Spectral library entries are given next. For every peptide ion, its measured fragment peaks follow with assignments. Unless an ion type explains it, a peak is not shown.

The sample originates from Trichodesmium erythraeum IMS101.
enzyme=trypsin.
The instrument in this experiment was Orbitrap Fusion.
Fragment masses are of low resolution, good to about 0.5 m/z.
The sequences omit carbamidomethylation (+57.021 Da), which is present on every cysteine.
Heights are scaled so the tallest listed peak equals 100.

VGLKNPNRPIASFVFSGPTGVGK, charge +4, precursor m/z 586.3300
(849.32 44.3) = y9
(832.35 11.3) = y9-NH3
(747.30 30.8) = b14^2
(703.26 22.9) = y8 M+1
(702.26 100.0) = y8
(697.79 73.8) = b13^2
(688.78 17.5) = b13-H2O^2
(683.77 42.3) = y14^2
(649.24 9.0) = y19^3
(624.29 50.4) = b12^2
(615.27 89.1) = y7
(597.24 8.7) = y7-H2O
(580.77 10.7) = b11^2
(559.21 17.9) = y6 M+1
(558.26 52.7) = y6
(512.29 21.5) = b5
(461.17 11.3) = y5
(360.10 24.5) = y4
(279.60 14.3) = y6^2
(204.10 18.3) = y2
(129.12 23.3) = a2 or y1-H2O
Confidence in the match: almost certain, 99%

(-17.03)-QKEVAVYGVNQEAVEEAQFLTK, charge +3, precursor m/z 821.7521
(1136.50 32.0) = y10 M+1
(1135.50 46.5) = y10
(1065.33 28.7) = y9 M+1
(1064.42 41.2) = y9
(998.39 25.5) = y18^2
(965.41 100.0) = y8
(836.33 46.6) = y7
(832.12 26.3) = y15^2
(801.32 34.0) = b7
(638.20 72.3) = b6
(618.21 27.2) = y5-H2O
(600.17 34.1) = b11^2
(539.19 46.5) = b5
(511.14 25.4) = a5
(508.19 44.4) = y4
(468.22 53.1) = b4
(369.15 39.8) = b3
(361.17 27.5) = y3
(351.09 31.4) = b3-H2O
(341.15 30.9) = a3
(248.05 38.2) = y2
(240.08 39.3) = b2
(136.06 29.4) = imm(Y)
(128.96 38.4) = y1-H2O
Confidence in the match: almost certain, 99%